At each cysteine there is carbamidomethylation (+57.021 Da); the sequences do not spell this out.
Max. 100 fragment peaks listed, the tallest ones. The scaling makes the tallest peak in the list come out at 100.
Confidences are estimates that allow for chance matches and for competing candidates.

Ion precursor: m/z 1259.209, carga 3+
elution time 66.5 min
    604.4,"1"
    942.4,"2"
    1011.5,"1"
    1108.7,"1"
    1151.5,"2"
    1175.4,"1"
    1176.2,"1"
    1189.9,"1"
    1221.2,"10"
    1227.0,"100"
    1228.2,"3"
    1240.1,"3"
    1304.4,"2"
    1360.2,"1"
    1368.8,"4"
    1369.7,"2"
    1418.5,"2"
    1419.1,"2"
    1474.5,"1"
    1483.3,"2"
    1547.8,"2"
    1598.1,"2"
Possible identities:
#1 (+42.01)-S(+79.97)DEETEQVEEEAQEEEVQEEAPEPEEKPRPK (45%)
#2 (+42.01)-SDEET(+79.97)EQVEEEAQEEEVQEEAPEPEEKPRPK (15%)
Neutral mass: 3774.605 Da
Peak annotations (best match):
y(21)++: 1240.1
y(22)++: 1304.4
y(23)++: 1368.8
b(8)-H3PO4: 942.4

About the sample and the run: Sample from Mus musculus. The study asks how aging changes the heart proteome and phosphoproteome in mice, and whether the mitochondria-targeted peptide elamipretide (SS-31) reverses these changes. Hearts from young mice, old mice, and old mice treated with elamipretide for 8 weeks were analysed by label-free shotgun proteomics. Digestion enzyme: trypsin. For these spectra the fragmentation method was CID. Low-resolution MS/MS; allow 0.5 m/z on fragment masses.